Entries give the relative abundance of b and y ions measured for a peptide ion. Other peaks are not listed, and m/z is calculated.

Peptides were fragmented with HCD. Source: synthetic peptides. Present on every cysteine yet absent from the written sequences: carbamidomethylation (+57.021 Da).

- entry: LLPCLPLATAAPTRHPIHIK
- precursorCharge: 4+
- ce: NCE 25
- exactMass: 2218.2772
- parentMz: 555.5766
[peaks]
m/z 147.113: 1 "y(1)" | m/z 227.175: 22 "b(2)" | m/z 260.197: 1 "y(2)" | m/z 304.200: 3 "y(5)^2" | m/z 366.889: 1 "y(9)^3" |
m/z 390.568: 1 "y(10)^3" | m/z 397.256: 1 "y(3)" | m/z 414.247: 1 "y(11)^3" | m/z 447.930: 8 "y(12)^3" | m/z 471.609: 3 "y(13)^3" |
m/z 484.259: 1 "b(4)" | m/z 501.304: 1 "y(8)^2" | m/z 509.304: 1 "y(14)^3" | m/z 541.654: 3 "y(15)^3" | m/z 549.830: 15 "y(9)^2" |
m/z 579.349: 2 "y(16)^3" | m/z 585.349: 8 "y(10)^2" | m/z 597.343: 1 "b(5)" | m/z 607.393: 1 "y(5)" | m/z 620.867: 10 "y(11)^2" |
m/z 632.693: 1 "y(17)^3" | m/z 665.044: 100 "y(18)^3" | m/z 671.391: 11 "y(12)^2" | m/z 702.738: 1 "y(19)^3" | m/z 706.910: 7 "y(13)^2" |
m/z 763.452: 1 "y(14)^2" | m/z 807.480: 1 "b(7)" | m/z 811.978: 14 "y(15)^2" | m/z 868.520: 5 "y(16)^2" | m/z 878.517: 1 "b(8)" |
m/z 948.535: 2 "y(17)^2" | m/z 1098.653: 1 "y(9)"
//

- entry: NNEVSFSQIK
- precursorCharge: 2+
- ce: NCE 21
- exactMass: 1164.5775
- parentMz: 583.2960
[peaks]
m/z 147.113: 9 "y(1)" | m/z 229.093: 44 "b(2)" | m/z 260.197: 5 "y(2)" | m/z 358.136: 50 "b(3)" | m/z 388.255: 4 "y(3)" |
m/z 457.204: 28 "b(4)" | m/z 469.253: 1 "y(8)^2" | m/z 475.287: 16 "y(4)" | m/z 526.275: 5 "y(9)^2" | m/z 544.236: 4 "b(5)" |
m/z 622.356: 18 "y(5)" | m/z 691.305: 1 "b(6)" | m/z 709.388: 100 "y(6)" | m/z 808.456: 65 "y(7)" | m/z 906.395: 2 "b(8)" |
m/z 937.499: 40 "y(8)" | m/z 1019.479: 3 "b(9)" | m/z 1051.542: 1 "y(9)"
//

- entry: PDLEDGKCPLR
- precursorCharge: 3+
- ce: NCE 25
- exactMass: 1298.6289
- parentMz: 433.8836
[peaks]
m/z 175.119: 20 "y(1)" | m/z 193.132: 3 "y(3)^2" | m/z 213.087: 30 "b(2)" | m/z 273.147: 11 "y(4)^2" | m/z 288.203: 5 "y(2)" |
m/z 326.171: 12 "b(3)" | m/z 337.194: 5 "y(5)^2" | m/z 365.705: 64 "y(6)^2" | m/z 385.256: 77 "y(3)" | m/z 423.219: 16 "y(7)^2" |
m/z 455.214: 12 "b(4)" | m/z 458.197: 17 "b(8)^2" | m/z 487.740: 15 "y(8)^2" | m/z 544.282: 60 "y(9)^2" | m/z 545.286: 74 "y(4)" |
m/z 570.241: 30 "b(5)" | m/z 601.795: 100 "y(10)^2" | m/z 627.262: 3 "b(6)" | m/z 673.381: 2 "y(5)" | m/z 730.403: 7 "y(6)" |
m/z 755.357: 6 "b(7)" | m/z 845.430: 6 "y(7)" | m/z 974.472: 2 "y(8)"
//

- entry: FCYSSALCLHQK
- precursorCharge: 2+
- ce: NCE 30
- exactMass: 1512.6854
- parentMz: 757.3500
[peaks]
m/z 147.113: 11 "y(1)" | m/z 308.106: 100 "b(2)" | m/z 412.230: 38 "y(3)" | m/z 525.314: 10 "y(4)" | m/z 603.800: 11 "y(10)^2" |
m/z 685.345: 12 "y(5)" | m/z 798.429: 26 "y(6)" | m/z 869.466: 13 "y(7)" | m/z 956.498: 33 "y(8)" | m/z 1043.530: 48 "y(9)" |
m/z 1206.594: 53 "y(10)"
//

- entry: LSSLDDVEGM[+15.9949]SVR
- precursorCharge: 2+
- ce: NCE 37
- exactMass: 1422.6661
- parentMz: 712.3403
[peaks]
m/z 175.119: 85 "y(1)" | m/z 201.123: 100 "b(2)" | m/z 274.187: 16 "y(2)" | m/z 361.219: 23 "y(3)" | m/z 565.276: 41 "y(5)" |
m/z 694.319: 42 "y(6)" | m/z 793.387: 28 "y(7)" | m/z 908.414: 40 "y(8)" | m/z 1023.441: 48 "y(9)"
//

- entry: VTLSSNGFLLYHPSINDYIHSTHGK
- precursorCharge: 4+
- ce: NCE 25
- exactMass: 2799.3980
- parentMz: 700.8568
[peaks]
m/z 147.113: 6 "y(1)" | m/z 201.123: 79 "b(2)" | m/z 333.670: 5 "y(6)^2" | m/z 401.239: 4 "b(4)" | m/z 471.743: 6 "y(8)^2" |
m/z 529.273: 5 "y(5)" | m/z 535.930: 4 "y(14)^3" | m/z 627.980: 12 "y(16)^3" | m/z 665.674: 9 "y(17)^3" | m/z 666.332: 15 "y(6)" |
m/z 686.336: 7 "y(12)^2" | m/z 714.697: 10 "y(18)^3" | m/z 733.704: 23 "y(19)^3" | m/z 734.863: 37 "y(13)^2" | m/z 771.719: 36 "y(20)^3" |
m/z 779.416: 7 "y(7)" | m/z 800.729: 55 "y(21)^3" | m/z 803.392: 22 "y(14)^2" | m/z 806.404: 7 "b(8)" | m/z 820.745: 5 "b(22)^3" |
m/z 829.740: 100 "y(22)^3" | m/z 866.431: 10 "b(23)^3" | m/z 867.435: 92 "y(23)^3" | m/z 872.457: 19 "b(16)^2" | m/z 884.924: 20 "y(15)^2" |
m/z 885.438: 25 "b(24)^3" | m/z 901.117: 14 "y(24)^3" | m/z 929.970: 7 "b(17)^2" | m/z 941.466: 23 "y(16)^2" | m/z 942.479: 8 "y(8)" |
m/z 998.008: 19 "y(17)^2" | m/z 1071.542: 10 "y(18)^2" | m/z 1100.053: 9 "y(19)^2" | m/z 1157.074: 6 "y(20)^2" | m/z 1200.590: 9 "y(21)^2"
//

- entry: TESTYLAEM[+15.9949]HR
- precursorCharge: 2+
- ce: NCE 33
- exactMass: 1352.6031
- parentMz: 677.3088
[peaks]
m/z 175.119: 25 "y(1)" | m/z 231.098: 100 "b(2)" | m/z 312.178: 14 "y(2)" | m/z 318.130: 19 "b(3)" | m/z 386.692: 8 "y(6)^2" |
m/z 419.177: 5 "b(4)" | m/z 459.213: 19 "y(3)" | m/z 468.224: 14 "y(7)^2" | m/z 518.748: 8 "y(8)^2" | m/z 562.264: 21 "y(9)^2" |
m/z 582.241: 4 "b(5)" | m/z 588.256: 30 "y(4)" | m/z 626.785: 2 "y(10)^2" | m/z 659.293: 96 "y(5)" | m/z 772.377: 78 "y(6)" |
m/z 935.440: 43 "y(7)" | m/z 1036.488: 16 "y(8)" | m/z 1123.520: 44 "y(9)"
//

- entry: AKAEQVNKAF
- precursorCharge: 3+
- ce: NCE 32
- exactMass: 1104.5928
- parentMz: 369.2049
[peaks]
m/z 166.086: 86 "y(1)" | m/z 183.113: 42 "y(3)^2" | m/z 200.139: 100 "b(2)" | m/z 237.123: 13 "y(2)" | m/z 240.134: 14 "y(4)^2" |
m/z 271.176: 28 "b(3)" | m/z 314.177: 99 "b(6)^2" | m/z 365.218: 53 "y(3)" | m/z 400.219: 26 "b(4)" | m/z 479.261: 59 "y(4)" |
m/z 528.278: 31 "b(5)" | m/z 741.389: 16 "b(7)"
//